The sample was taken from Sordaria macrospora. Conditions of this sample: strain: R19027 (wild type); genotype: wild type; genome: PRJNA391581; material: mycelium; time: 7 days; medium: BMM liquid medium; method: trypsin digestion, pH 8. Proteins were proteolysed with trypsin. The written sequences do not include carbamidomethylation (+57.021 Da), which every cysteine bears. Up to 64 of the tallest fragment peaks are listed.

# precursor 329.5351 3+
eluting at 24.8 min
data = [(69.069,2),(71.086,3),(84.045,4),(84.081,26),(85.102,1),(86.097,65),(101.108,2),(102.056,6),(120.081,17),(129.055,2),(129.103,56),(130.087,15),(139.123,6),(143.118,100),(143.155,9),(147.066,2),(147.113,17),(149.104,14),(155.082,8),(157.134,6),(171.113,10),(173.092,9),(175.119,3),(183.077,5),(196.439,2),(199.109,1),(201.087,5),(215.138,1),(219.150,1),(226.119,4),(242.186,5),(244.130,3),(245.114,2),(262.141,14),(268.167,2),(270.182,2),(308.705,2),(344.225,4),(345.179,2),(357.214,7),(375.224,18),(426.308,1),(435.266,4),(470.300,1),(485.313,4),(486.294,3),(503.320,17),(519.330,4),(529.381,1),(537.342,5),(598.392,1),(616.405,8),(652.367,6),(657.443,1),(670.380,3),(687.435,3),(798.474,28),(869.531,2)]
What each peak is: y1 +K at 147.11 | y2 +D at 262.14 | y3 +L at 375.22 | y4 +K at 503.32 | y5 +I at 616.41 | y5(2+) at 308.71 | y6 +A at 687.44 | y6(2+) at 344.23 | b2 +GI at 171.11 | y1-H2O at 129.10 | y1-NH3 at 130.09 | y2-H2O at 244.13 | y2-NH3 at 245.11 | y3-H2O at 357.21 | y4-H2O at 485.31 | y4-NH3 at 486.29 | y5-H2O at 598.39 | y7-H2O at 798.47 | a2 at 143.12 | int(EA-CO) at 173.09 | int(EA-H2O) at 183.08 | int(EA) at 201.09 | int(IK) at 242.19 | int(AIKL) at 426.31 | int(IKLD) at 470.30 | E-H2O immonium at 84.05 | K-NH3 immonium at 84.08 | L/I immonium at 86.10 | K immonium at 101.11 | E immonium at 102.06
Potential peptides:
#1 GIEAIKLDK 0.99
Mods: none
Matched intensity: 79%
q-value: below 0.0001
Observed mass: 985.583 Da
Residues the ladder does not order: G1-I2